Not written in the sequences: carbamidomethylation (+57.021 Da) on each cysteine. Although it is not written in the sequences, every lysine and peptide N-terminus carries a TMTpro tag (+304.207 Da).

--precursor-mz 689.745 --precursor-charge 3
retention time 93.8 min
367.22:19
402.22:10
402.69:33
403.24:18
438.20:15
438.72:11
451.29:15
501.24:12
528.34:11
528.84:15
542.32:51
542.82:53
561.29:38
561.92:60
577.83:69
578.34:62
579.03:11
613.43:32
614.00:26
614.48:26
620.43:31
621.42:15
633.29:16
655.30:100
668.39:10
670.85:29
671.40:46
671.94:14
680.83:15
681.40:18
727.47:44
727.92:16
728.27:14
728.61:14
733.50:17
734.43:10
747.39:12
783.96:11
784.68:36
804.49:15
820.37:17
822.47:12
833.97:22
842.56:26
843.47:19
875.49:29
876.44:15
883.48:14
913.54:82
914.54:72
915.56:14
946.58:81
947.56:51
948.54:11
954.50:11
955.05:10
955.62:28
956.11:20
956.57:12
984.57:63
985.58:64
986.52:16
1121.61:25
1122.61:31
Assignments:
402.22 y4
501.24 y5
542.82 b8(2+)
561.29 y11(2+)
577.83 b9(2+)
613.43 b10(2+)
620.43 b3
621.42 b3 iso1
670.85 b11(2+)
727.47 y7
727.92 b12(2+)
733.50 b4
734.43 b4 iso1
783.96 b13(2+)
804.49 b5
833.97 b14(2+)
842.56 y8
875.49 b6
876.44 b6 iso1
883.48 b15(2+)
913.54 y9
946.58 b7
947.56 b7 iso1
984.57 y10
1121.61 y11
Best match: TTLLAAAHAADLLVVGAR (0.99)
PTMs: only the fixed ones
Calculated mass: 2066.2173 Da
Explained intensity: 45%
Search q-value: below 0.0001
From protein: Universal stress protein family (KY5_7544c, A0A291QLY5)
Residues: 239-256
Organism: Streptomyces formicae

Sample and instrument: The material is from Streptomyces formicae. Sample conditions: material: whole-cell biomass; medium: SFM agar; time: 5 days growth. Digest: trypsin. Setup: Orbitrap Eclipse, CID. Fragments were measured at unit resolution, so match them within 0.5 m/z.